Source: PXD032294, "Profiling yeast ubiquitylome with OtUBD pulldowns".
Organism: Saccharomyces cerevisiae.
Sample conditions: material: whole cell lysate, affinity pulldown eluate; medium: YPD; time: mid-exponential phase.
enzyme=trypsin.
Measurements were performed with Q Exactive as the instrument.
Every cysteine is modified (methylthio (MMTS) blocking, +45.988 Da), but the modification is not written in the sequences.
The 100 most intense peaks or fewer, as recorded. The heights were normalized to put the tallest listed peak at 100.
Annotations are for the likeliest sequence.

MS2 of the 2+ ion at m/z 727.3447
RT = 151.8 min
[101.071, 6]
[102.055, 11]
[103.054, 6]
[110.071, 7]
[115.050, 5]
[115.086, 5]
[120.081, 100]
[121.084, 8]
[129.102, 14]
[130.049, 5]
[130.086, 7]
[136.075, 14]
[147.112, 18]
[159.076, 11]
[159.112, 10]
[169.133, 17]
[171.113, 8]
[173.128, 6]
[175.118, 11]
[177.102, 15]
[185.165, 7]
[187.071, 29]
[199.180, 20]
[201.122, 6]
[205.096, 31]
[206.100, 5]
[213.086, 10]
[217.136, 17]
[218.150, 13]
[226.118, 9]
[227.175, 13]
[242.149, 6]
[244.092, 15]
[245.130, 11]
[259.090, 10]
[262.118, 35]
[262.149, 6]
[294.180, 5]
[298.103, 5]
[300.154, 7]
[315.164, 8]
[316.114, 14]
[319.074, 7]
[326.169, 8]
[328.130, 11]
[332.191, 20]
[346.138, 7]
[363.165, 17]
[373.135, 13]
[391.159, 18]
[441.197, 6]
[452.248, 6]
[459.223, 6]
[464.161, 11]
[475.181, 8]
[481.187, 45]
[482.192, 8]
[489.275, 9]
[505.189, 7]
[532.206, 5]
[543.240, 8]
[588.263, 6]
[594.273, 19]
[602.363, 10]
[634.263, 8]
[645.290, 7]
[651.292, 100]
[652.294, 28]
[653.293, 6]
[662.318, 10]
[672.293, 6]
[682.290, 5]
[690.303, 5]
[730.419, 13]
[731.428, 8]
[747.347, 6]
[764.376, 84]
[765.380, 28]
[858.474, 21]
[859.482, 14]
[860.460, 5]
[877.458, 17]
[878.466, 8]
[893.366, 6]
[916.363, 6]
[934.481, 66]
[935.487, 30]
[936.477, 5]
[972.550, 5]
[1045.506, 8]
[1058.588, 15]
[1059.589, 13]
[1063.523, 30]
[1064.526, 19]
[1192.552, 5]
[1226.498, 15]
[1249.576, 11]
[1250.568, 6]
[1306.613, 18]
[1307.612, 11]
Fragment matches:
102.055,immonium E
115.050,internal-GG
120.081,immonium F
121.084,immonium F iso1
129.102,y1-18
130.086,y1-17
147.112,y1
159.076,internal-GE-28
171.113,internal-GL
177.102,a2
187.071,internal-GE
199.180,internal-LL-28
201.122,y2-17
205.096,b2
206.100,b2 iso1
218.150,y2
227.175,internal-LL
244.092,internal-GGE
259.090,internal-EE
262.118,b3
298.103,internal-GEE-18
300.154,internal-EGL
315.164,y3-17
316.114,internal-GEE
332.191,y3
363.165,a4
373.135,internal-GGEE
391.159,b4
464.161,y4-17
481.187,y4
482.192,y4 iso1
594.273,y5
634.263,y6-17
645.290,y13-17(2+)
651.292,y6
652.294,y6 iso1
653.293,y6 iso2
672.293,b7-18
690.303,b7
747.347,y7-17
764.376,y7
765.380,y7 iso1
877.458,y8
878.466,y8 iso1
934.481,y9
935.487,y9 iso1
1045.506,y10-18
1063.523,y10
1064.526,y10 iso1
1249.576,y12
1306.613,y13
1307.612,y13 iso1
Best match: FGGEEGLLGLCNAK
Est. probability: 99%
Precursor error: +0.5 ppm
Matched intensity: 72%
Cleavages seen: 13 of 13
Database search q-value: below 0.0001
Measured neutral mass: 1452.675 Da